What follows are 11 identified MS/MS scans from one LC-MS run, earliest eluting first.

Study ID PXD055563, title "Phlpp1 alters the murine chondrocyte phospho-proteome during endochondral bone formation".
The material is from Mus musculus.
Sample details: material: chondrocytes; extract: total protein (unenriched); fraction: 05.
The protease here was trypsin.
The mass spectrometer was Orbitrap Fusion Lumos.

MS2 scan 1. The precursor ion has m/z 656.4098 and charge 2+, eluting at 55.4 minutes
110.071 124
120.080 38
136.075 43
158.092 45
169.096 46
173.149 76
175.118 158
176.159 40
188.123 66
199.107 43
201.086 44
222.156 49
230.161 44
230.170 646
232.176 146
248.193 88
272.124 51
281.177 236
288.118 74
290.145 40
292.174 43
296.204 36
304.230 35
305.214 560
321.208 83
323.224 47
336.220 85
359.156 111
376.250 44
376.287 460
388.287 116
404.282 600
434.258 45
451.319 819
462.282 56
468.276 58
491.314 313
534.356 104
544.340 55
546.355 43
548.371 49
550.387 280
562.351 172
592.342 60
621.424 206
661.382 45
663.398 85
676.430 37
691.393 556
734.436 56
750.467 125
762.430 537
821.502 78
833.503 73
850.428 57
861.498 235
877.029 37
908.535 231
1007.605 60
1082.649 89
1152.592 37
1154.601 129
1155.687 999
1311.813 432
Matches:
1. [+304.2071]-VSAEAVK[+304.2071], very strong, 99%
Precursor mass error: -0.3 ppm
Bond coverage: 6 of 6
From protein: Protein phosphatase 1A (Ppm1a, P49443)
Precursor neutral mass: 1310.805 Da
Order not fixed by the main ion series: none
Fragment matches:
201.09	internal AE
272.12	internal AEA
288.12	internal SAE
305.21	intact tag
359.16	internal SAEA
376.29	a1
404.28	b1
451.32	y1
491.31	b2
534.36	a3
544.34	b3-18
550.39	y2
562.35	b3
621.42	y3
663.40	a4
691.39	b4
734.44	a5
750.47	y4
762.43	b5
821.50	y5
833.50	a6
861.50	b6
908.54	y6
1311.81	p

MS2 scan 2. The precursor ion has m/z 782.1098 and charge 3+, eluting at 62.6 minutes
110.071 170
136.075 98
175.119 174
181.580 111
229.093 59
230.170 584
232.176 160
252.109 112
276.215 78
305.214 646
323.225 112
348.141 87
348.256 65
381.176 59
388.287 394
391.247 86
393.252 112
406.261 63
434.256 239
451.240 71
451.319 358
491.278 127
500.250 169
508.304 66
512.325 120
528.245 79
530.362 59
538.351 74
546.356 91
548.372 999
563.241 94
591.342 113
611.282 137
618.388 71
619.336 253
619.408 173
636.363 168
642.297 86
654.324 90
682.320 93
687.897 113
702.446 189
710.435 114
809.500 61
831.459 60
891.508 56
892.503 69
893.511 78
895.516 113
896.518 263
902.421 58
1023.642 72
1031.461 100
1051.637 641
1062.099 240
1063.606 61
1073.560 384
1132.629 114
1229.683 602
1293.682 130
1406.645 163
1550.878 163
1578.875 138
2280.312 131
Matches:
1. [+304.2071]-EGQK[+304.2071]PPEGFM[+15.9949]APK[+304.2071], very strong, 99%
Precursor mass error: -0.1 ppm
Bond coverage: 9 of 12
From protein: Bifunctional 3'-phosphoadenosine 5'-phosphosulfate synthase 1 (Papss1, Q60967)
Precursor neutral mass: 2343.308 Da
Order not fixed by the main ion series: P5-E7, G8-F9
Fragment matches:
305.21	intact tag
381.18	internal PPEG
406.26	a1
434.26	b1
451.32	y1
491.28	b2
528.25	internal PPEGF
530.36	y2-18
548.37	y2
591.34	a3
618.39	internal GQK[+304.2071]
619.34	b3
619.41	y3
687.90	b7^2+
702.45	y4-64
1023.64	a4
1051.64	b4
1132.63	y8-64
1229.68	y9-64
1293.68	y9
1550.88	a9
1578.88	b9

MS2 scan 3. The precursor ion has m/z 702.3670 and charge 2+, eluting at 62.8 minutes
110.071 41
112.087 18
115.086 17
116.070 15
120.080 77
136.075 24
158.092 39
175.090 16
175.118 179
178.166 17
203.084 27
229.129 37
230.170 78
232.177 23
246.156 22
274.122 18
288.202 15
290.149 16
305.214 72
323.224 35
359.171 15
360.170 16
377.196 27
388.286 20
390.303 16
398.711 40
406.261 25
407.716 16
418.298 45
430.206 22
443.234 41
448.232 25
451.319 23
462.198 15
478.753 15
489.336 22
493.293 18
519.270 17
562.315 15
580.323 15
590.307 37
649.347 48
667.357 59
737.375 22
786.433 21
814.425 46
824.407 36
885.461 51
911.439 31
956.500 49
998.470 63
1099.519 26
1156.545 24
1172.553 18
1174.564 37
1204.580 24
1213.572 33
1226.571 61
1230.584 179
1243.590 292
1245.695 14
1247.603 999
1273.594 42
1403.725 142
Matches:
1. [+304.2071]-TSSSFAAAMAR, very strong, 99%
Precursor mass error: -0.4 ppm
Bond coverage: 10 of 10
From protein: Multifunctional protein CAD (Cad, B2RQC6)
Precursor neutral mass: 1402.719 Da
Order not fixed by the main ion series: none
Fragment matches:
112.09	imm. R-17
120.08	imm. F
158.09	y1-17
175.12	y1
229.13	y2-17
246.16	y2
274.12	internal AAM
290.15	internal FAA
305.21	intact tag
360.17	y3-17
377.20	y3
406.26	b1
448.23	y4
493.29	b2
519.27	y5
562.32	b3-18
580.32	b3
590.31	y6
649.35	b4-18
667.36	b4
737.38	y7
786.43	a5
814.43	b5
824.41	y8
885.46	b6
911.44	y9
956.50	b7
998.47	y10
1403.73	p

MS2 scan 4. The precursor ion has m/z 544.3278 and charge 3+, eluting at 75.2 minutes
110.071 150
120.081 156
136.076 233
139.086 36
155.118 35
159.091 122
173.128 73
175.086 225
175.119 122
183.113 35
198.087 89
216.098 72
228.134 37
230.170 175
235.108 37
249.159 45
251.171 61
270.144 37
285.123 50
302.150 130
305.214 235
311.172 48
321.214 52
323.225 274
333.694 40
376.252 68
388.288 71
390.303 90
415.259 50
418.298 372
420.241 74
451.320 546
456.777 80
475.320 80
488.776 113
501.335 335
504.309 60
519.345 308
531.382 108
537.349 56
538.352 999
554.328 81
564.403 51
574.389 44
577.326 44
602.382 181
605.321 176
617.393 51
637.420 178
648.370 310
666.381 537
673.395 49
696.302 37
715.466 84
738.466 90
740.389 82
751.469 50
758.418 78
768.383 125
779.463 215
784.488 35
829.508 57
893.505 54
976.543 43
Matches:
1. [+304.2071]-LTM[+15.9949]LNTVSK[+304.2071], very strong, 99%
Precursor mass error: -0.3 ppm
Bond coverage: 8 of 8
From protein: Endophilin-A2 (Sh3gl1, Q62419)
Precursor neutral mass: 1629.962 Da
Order not fixed by the main ion series: none
Fragment matches:
198.09	internal NT-18
216.10	internal NT
228.13	internal LN
305.21	intact tag
390.30	a1
418.30	b1
451.32	y1
501.34	b2-18
519.35	b2
538.35	y2
602.38	b3-64
637.42	y3
648.37	b3-18
666.38	b3
715.47	b4-64
738.47	y4
751.47	a4
779.46	b4
829.51	b5-64
893.51	b5
976.54	b6-18

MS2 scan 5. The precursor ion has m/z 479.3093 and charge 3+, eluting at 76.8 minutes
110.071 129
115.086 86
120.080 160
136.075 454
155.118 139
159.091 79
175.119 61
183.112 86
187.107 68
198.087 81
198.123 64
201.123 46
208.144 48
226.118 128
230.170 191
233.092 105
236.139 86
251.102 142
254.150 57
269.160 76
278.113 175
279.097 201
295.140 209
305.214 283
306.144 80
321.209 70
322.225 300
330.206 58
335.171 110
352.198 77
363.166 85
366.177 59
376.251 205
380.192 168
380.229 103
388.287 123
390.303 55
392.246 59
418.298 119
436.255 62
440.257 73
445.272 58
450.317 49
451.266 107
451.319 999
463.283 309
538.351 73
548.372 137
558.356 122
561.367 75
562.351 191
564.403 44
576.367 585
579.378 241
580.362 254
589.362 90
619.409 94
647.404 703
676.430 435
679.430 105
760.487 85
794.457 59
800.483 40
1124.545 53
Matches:
1. [+304.2071]-ASLALPQK[+304.2071], very strong, 99%
Precursor mass error: +0.4 ppm
Bond coverage: 7 of 7
From protein: Treacle protein (Tcof1, O08784)
Precursor neutral mass: 1434.906 Da
Order not fixed by the main ion series: none
Fragment matches:
183.11	internal SL-18
198.12	internal PQ-28
201.12	internal SL
226.12	internal PQ
305.21	intact tag
330.21	y3-17^2+
376.25	b1
445.27	b2-18
451.32	y1
463.28	b2
548.37	a3
558.36	b3-18
561.37	y2-18
562.35	y2-17
576.37	b3
579.38	y2
619.41	a4
647.40	b4
676.43	y3
760.49	b5

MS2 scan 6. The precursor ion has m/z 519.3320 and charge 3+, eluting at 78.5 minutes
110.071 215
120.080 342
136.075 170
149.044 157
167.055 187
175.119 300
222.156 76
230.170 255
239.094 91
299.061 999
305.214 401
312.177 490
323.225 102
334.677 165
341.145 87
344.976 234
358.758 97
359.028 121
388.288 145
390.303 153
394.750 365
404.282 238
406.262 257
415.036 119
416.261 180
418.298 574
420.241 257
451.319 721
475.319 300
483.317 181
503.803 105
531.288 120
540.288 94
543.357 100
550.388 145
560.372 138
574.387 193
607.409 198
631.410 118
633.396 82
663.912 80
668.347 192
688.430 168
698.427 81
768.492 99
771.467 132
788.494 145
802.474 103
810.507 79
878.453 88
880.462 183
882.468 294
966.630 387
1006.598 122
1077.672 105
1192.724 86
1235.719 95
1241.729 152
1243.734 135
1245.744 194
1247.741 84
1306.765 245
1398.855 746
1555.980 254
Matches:
1. [+304.2071]-RVIDFAVK[+304.2071], strong, 90%
Precursor mass error: -0.1 ppm
Bond coverage: 3 of 7
Precursor neutral mass: 1554.974 Da
Order not fixed by the main ion series: R1-D4, F5-A6
Fragment matches:
120.08	imm. F
305.21	intact tag
394.75	b4^2+
451.32	y1
503.80	b6^2+
543.36	b2-17
550.39	y2
768.49	y4
771.47	b4-17
788.49	b4
1006.60	b6
1555.98	p

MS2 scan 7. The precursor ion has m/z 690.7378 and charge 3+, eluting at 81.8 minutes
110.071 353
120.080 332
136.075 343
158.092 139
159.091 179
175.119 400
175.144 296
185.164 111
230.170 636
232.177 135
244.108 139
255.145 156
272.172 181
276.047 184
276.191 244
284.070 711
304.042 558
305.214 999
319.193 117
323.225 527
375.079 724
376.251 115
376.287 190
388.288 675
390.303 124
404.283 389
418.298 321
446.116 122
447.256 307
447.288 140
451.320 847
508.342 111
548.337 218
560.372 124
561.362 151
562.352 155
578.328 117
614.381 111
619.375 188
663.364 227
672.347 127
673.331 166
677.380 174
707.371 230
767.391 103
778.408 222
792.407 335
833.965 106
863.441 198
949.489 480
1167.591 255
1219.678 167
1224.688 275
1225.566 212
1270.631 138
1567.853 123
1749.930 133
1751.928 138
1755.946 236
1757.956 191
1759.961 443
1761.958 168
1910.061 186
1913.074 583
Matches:
1. [+304.2071]-VVGEK[+304.2071]PAFSFQPR, very strong, 99%
Precursor mass error: -0.2 ppm
Bond coverage: 6 of 12
From protein: Serine--tRNA ligase, mitochondrial (Sars2, Q9JJL8)
Precursor neutral mass: 2069.192 Da
Order not fixed by the main ion series: E4-K5, P6-Q11
Fragment matches:
120.08	imm. F
158.09	y1-17
175.12	y1
255.15	y2-17
272.17	y2
305.21	intact tag
376.29	a1
404.28	b1
560.37	b3
561.36	b5^2+
833.97	y12^2+
949.49	y8
1567.85	y11

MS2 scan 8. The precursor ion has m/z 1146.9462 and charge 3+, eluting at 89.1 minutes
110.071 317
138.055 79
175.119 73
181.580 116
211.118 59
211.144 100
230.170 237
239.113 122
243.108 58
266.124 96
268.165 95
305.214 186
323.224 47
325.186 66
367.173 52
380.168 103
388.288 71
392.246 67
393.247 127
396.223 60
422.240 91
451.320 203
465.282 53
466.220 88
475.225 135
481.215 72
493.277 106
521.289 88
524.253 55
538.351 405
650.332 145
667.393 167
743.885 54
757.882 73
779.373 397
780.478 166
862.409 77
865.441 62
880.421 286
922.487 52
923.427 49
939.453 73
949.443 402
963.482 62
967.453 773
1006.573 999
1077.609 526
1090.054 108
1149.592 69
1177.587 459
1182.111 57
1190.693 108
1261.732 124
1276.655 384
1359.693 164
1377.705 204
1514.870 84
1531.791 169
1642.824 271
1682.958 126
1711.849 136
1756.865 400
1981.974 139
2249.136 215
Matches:
1. [+304.2071]-SEEETSPLVTHQNPAGPVAIAPELESK[+304.2071], very strong, 99%
Precursor mass error: -0.2 ppm
Bond coverage: 22 of 26
From protein: Neutral amino acid transporter A (Slc1a4, O35874)
Precursor neutral mass: 3437.817 Da
Order not fixed by the main ion series: P7-L8, P14-A15, P17-V18, P22-E23
Fragment matches:
110.07	imm. H
211.12	internal TH-28
211.14	internal PL
239.11	internal TH
243.11	internal QN
266.12	internal HQ
268.17	internal PVA
305.21	intact tag
325.19	internal AGPV
367.17	internal THQ
380.17	internal HQN
392.25	b1
422.24	internal PAGPV
451.32	y1
481.22	internal THQN
493.28	internal PAGPVA
521.29	b2
538.35	y2
650.33	b3
667.39	y3
757.88	b11^2+
779.37	b4
780.48	y4
862.41	b5-18
880.42	b5
939.45	a6
949.44	b6-18
967.45	b6
1006.57	y6
1077.61	y7
1149.59	a8
1177.59	b8
1190.69	y8
1261.73	y9
1276.66	b9
1359.69	b10-18
1377.71	b10
1514.87	y12
1642.82	b12
1682.96	y14
1756.87	b13
1981.97	b16
2249.14	b19

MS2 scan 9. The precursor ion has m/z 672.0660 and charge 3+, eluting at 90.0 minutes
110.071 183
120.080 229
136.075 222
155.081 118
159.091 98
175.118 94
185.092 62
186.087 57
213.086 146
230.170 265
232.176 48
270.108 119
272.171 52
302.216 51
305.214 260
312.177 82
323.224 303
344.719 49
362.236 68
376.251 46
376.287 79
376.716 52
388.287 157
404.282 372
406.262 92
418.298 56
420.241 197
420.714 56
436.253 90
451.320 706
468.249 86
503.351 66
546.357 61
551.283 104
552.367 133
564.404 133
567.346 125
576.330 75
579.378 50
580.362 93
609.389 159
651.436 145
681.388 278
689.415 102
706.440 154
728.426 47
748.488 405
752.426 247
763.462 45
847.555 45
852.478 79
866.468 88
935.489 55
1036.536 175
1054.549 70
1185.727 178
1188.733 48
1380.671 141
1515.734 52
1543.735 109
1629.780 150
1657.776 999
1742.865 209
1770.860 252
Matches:
1. [+304.2071]-VYNANSTIVPSLK[+304.2071], very strong, 99%
Precursor mass error: +0.3 ppm
Bond coverage: 11 of 12
From protein: Aladin (Aaas, P58742)
Precursor neutral mass: 2013.176 Da
Order not fixed by the main ion series: S6-T7
Fragment matches:
136.08	imm. Y
305.21	intact tag
376.29	a1
404.28	b1
451.32	y1
564.40	y2
567.35	b2
651.44	y3
681.39	b3
748.49	y4
752.43	b4
847.56	y5
866.47	b5
935.49	b6-18
1036.54	b7-18
1054.55	b7

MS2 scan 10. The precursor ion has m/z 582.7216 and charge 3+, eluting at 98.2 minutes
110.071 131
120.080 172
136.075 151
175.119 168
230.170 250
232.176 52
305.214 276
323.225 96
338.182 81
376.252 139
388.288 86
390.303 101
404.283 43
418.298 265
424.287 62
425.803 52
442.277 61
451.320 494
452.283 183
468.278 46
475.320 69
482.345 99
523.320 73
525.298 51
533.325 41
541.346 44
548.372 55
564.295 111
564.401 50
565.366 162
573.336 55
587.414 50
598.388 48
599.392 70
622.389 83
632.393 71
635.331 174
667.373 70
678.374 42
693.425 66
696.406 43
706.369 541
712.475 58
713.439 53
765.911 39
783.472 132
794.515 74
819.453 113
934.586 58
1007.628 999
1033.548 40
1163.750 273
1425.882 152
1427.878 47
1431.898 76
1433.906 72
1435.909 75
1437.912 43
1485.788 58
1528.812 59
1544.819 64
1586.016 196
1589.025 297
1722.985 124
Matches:
1. [+304.2071]-IK[+304.2071]IPIPTSLR, strong, 90%
Precursor mass error: +0.3 ppm
Bond coverage: 5 of 9
From protein: Large ribosomal subunit protein uL14m (Mrpl14, Q9D1I6)
Precursor neutral mass: 1745.143 Da
Order not fixed by the main ion series: P4-I5, P6-L9
Fragment matches:
175.12	y1
305.21	intact tag
390.30	a1
418.30	b1
425.80	b2^2+
482.35	b3^2+
573.34	y5
587.41	b5^2+
783.47	y7

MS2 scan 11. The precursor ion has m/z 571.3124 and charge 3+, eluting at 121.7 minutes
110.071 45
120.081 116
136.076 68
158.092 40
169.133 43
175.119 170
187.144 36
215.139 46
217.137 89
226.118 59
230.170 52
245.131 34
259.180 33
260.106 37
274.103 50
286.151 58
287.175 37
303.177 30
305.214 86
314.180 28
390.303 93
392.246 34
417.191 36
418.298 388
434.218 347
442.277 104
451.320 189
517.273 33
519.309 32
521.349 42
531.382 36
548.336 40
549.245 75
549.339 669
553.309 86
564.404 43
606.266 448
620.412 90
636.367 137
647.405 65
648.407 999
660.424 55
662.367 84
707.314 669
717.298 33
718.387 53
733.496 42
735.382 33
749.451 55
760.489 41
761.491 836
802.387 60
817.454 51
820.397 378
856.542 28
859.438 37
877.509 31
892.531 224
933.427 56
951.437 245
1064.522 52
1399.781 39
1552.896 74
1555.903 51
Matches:
1. [+304.2071]-IMVLMLTGDMQR, very strong, 99%
Precursor mass error: -0.1 ppm
Bond coverage: 11 of 11
From protein: Collagen alpha-3(VI) chain (Col6a3, E9PWQ3)
Precursor neutral mass: 1710.915 Da
Order not fixed by the main ion series: none
Fragment matches:
158.09	y1-17
175.12	y1
187.14	internal LT-28
215.14	internal LT
217.14	internal LM-28
245.13	internal LM
260.11	internal MQ
274.10	internal TGD
286.15	y2-17
303.18	y2
305.21	intact tag
390.30	a1
417.19	y3-17
418.30	b1
434.22	y3
521.35	a2
549.25	y4
549.34	b2
606.27	y5
620.41	a3
648.41	b3
707.31	y6
733.50	a4
761.49	b4
802.39	y7-18
820.40	y7
892.53	b5
933.43	y8-18
951.44	y8
1064.52	y9